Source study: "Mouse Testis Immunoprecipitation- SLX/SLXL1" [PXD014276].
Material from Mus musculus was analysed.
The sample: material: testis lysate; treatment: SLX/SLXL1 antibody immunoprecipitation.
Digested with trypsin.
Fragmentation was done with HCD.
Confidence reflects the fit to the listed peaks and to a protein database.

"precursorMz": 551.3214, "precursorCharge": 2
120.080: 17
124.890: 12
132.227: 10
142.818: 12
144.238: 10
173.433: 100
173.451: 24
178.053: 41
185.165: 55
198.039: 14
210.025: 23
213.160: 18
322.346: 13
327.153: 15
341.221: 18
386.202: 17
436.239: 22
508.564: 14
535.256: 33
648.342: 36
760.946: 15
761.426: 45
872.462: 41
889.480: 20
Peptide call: IVQLLMQEK
Reliability: 99%
Mods: none
Calculated monoisotopic mass: 1100.6264 Da
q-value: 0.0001
Neutral mass: 1100.628 Da
Order not fixed by the main ion series: I1-V2, M6-K9
Ions assigned: 185.165 -> a2; 213.160 -> b2; 341.221 -> b3; 386.202 -> y3-H2O; 436.239 -> y7-H2O(2+); 535.256 -> y4; 648.342 -> y5; 761.426 -> y6; 872.462 -> y7-NH3; 889.480 -> y7